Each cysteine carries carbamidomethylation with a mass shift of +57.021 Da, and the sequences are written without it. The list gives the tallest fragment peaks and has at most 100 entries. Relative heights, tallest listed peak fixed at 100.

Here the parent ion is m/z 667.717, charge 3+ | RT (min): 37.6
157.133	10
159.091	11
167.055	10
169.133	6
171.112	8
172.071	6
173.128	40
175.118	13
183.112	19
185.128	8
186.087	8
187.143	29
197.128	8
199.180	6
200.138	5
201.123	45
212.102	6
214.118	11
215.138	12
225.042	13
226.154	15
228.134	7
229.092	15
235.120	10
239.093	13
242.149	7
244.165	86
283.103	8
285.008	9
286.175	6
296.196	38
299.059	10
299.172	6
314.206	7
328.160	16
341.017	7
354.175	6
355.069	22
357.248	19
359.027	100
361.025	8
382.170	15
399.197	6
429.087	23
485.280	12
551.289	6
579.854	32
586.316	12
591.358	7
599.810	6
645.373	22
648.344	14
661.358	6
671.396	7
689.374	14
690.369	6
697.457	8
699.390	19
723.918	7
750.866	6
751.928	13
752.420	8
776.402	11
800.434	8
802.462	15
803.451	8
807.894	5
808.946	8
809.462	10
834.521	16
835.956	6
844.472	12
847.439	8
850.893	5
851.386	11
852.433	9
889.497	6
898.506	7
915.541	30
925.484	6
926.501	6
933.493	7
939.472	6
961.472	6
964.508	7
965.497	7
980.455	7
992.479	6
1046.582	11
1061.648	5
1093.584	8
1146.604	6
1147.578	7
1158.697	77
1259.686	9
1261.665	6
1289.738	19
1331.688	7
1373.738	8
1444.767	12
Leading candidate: VTIANGGVMPNIHNLLLPK, 0.99
Mods: none | Chemical formula: C90H153N25O24S | Matched intensity: 42% | Bonds covered: 11 of 18 | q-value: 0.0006 | Specificity: one end was not made by the enzyme | Order not shown by the fragments: V1-T2, G6-V8, N11-I12, N14-L16, P18-K19
Ions assigned:
mz,ion
173.128,a2
183.112,b2-H2O
201.123,b2
214.118,int GGV
226.154,y2-H2O
229.092,int NGG
244.165,y2
286.175,int TIA
296.196,b3-H2O
299.172,int IAN
314.206,b3
328.160,int NGGV
357.248,y3
579.854,y10++
645.373,y11++
689.374,int PNIHNL
697.457,y6
751.928,y14++
800.434,y15-NH3++
808.946,y15++
834.521,y7
835.956,y16-NH3++
844.472,y16++
1061.648,y9
1158.697,y10
1289.738,y11

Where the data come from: Species of origin: Nicotiana benthamiana. Recorded for this sample: material: leaf; treatment: vehicle (DMSO). The proteins were cleaved with trypsin. The measurements used Q Exactive as the mass spectrometer and HCD for fragmentation.